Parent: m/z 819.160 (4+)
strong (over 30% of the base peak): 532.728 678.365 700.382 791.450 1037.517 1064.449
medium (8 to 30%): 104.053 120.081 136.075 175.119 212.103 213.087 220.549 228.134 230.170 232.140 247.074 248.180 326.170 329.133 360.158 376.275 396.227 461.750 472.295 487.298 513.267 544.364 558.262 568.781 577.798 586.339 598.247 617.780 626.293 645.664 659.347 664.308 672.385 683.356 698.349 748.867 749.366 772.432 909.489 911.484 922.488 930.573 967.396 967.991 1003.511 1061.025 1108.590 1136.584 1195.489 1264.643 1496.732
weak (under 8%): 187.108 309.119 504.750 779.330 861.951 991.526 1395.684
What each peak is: 175.119 -> y1 +R, 487.298 -> y4 +NVV, 659.347 -> y6 +GD, 772.432 -> y7 +L, 909.489 -> y8 +H, 1108.590 -> y10 +AQ, 1496.732 -> y13 +C[Carbamidomethyl]EV, 748.867 -> y13++, 861.951 -> y15++ +LI, 967.991 -> y17++ +PD, 645.664 -> y17+++, 1003.511 -> y18++ +A, 1061.025 -> y19++ +D, 472.295 -> b2 +[TMT6plex]-EI, 586.339 -> b3 +N, 700.382 -> b4 +N, 911.484 -> b6 +PN, 683.356 -> b4-NH3, 672.385 -> a4, 326.170 -> int. PDL, 230.170 -> intact tag, 749.366 -> y13++ 13C
Proposed sequence: [TMT6plex]-EINNPNNQDAPDLIC[Carbamidomethyl]EVAQHLGDNVVR
Match confidence: high, 99%
Mods: a TMT 6/10/11-plex tag on the N-terminus and carbamidomethylation on C15; Intensity explained: 31%; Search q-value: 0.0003; From protein: ATP synthase subunit beta (atpD, A0A6P1ZNR4); Cleavage: one end was not made by the enzyme

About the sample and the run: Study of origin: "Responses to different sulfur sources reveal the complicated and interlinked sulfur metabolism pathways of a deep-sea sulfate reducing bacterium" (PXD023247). Organism of origin: Oceanidesulfovibrio marinus. Recorded for this sample: run type: fraction series; strain: CS1; material: cells. Enzyme: trypsin. Mass spectrometer: Q Exactive Plus. Fragmentation method: HCD.